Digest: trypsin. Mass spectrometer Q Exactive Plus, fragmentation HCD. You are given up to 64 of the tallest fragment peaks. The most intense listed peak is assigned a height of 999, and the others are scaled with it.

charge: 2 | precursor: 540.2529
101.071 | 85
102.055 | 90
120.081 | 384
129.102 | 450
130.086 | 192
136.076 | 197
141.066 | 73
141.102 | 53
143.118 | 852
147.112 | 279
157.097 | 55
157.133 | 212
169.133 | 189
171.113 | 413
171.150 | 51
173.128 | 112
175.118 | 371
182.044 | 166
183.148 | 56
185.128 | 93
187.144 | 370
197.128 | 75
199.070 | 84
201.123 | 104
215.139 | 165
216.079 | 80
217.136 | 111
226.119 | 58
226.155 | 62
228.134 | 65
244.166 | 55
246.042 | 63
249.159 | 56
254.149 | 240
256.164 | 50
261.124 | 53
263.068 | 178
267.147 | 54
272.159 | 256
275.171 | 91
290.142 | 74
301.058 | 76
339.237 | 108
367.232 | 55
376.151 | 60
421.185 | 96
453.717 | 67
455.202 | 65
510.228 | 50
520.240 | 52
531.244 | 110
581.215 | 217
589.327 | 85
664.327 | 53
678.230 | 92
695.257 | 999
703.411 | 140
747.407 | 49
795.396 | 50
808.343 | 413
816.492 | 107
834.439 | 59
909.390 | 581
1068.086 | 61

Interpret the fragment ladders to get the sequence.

Neutral mass 1078.491 Da (precursor m/z 540.2529, 2+).

y series, C-terminal end first, starting from the mass of water plus a proton (19.018):
y1 175.118: +156.100 = R
y2 290.142: +115.024 = D
y3 421.185: +131.043 = M
y4 581.215: +160.030 = C(+57.02)
y5 695.257: +114.042 = N
y6 808.343: +113.086 = L/I
y7 909.390: +101.047 = T
Delta mass, final y ion to intact peptide (MH+): 170.11 = a gap, perhaps A + V, or G + L/I

Start at 1.007 (a proton) and follow the b series from the N-terminus:
b2 171.113: +170.106 = a gap, perhaps A + V, or G + L/I
b3 272.159: +101.046 = T

The steps fix (170.106 Da)TLNC(+57.02)MDR, where a mass stands for residues that they leave open. Any L could be I.

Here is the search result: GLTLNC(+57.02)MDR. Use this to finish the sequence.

The gap of 170.106 is GL, calculated 170.106.
Calculated mass 1078.490 Da; observed 1078.491 Da.

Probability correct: 99%
Explained peaks:
  143.118 a2
  171.113 b2
  175.118 y1
  187.144 int LT-28
  197.128 int LT-18
  215.139 int LT
  228.134 int LN
  244.166 a3
  254.149 b3-18
  272.159 b3
  290.142 y2
  367.232 b4-18
  421.185 y3
  455.202 y7^2+
  531.244 precursor-18^2+
  581.215 y4
  678.230 y5-17
  695.257 y5
  808.343 y6
  909.390 y7